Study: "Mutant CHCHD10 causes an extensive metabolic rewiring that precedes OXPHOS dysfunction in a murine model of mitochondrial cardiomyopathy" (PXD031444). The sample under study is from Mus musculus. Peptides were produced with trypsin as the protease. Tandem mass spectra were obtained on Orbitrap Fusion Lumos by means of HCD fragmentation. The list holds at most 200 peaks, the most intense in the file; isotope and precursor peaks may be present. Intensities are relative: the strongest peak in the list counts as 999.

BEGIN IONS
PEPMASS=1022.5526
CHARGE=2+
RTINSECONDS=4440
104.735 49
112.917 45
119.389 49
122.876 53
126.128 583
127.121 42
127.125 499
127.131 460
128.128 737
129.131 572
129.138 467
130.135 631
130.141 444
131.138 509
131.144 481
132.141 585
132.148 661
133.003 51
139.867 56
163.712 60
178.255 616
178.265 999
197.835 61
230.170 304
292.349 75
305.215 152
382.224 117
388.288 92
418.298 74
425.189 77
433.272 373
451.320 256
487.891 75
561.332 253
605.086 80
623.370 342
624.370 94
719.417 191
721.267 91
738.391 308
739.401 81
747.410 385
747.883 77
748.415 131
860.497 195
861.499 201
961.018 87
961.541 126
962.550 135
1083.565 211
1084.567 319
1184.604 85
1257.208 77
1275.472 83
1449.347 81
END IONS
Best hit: [TMTpro]-QQWITPFTN[Deamidated]GDK[TMTpro], probability 0.99
Molecular formula: C81[13C]14H144N18[15N]4O27
Calculated monoisotopic mass: 2043.0922 Da
Precursor mass error: -0.8 ppm
Share of listed intensity explained: 73%
Taxon: Mus musculus
Order not fixed by the main ion series: P6-T8, G10-D11
Fragment annotation: 126.128 (reporter), 127.121 (reporter), 127.125 (reporter), 127.131 (reporter), 128.128 (reporter), 129.131 (reporter), 129.138 (reporter), 130.135 (reporter), 130.141 (reporter), 131.138 (reporter), 131.144 (reporter), 132.141 (reporter), 132.148 (reporter), 305.215 (cleaved tag), 433.272 (b1), 451.320 (y1), 561.332 (b2), 623.370 (y3), 624.370 (y3 13C), 719.417 (a3), 738.391 (y4), 747.410 (b3), 748.415 (b3 13C), 860.497 (b4), 861.499 (b4 13C), 961.541 (b5), 962.550 (b5 13C), 1083.565 (y7), 1184.604 (y8)